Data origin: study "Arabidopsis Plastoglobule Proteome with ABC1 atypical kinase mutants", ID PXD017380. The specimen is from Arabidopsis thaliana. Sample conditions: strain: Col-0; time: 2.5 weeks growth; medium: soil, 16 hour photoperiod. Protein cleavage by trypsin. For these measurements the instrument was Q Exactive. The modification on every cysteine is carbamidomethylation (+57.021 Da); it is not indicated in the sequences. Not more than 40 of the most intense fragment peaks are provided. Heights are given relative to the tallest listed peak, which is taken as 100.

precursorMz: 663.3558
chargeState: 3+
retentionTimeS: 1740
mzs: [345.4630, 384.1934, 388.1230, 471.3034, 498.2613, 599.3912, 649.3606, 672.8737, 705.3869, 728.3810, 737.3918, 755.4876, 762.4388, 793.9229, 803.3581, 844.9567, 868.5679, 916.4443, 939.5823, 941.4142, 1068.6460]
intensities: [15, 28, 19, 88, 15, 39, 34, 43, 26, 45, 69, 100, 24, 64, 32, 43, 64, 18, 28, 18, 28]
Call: ATQTIEEM[Oxidation]EALGVKPNIK [high]
Calculated mass: 1987.0296 Da; Error: +8.0 ppm; Matched intensity: 76%; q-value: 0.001; Neutral mass: 1987.046 Da
Ions assigned:
b4-18: 384.1934
y4: 471.3034
b5-17: 498.2613
y5: 599.3912
y12^2+: 672.8737
y13-64^2+: 705.3869
y13-18^2+: 728.3810
y13^2+: 737.3918
y7: 755.4876
y14^2+: 793.9229
y8: 868.5679
y9: 939.5823
y10: 1068.6460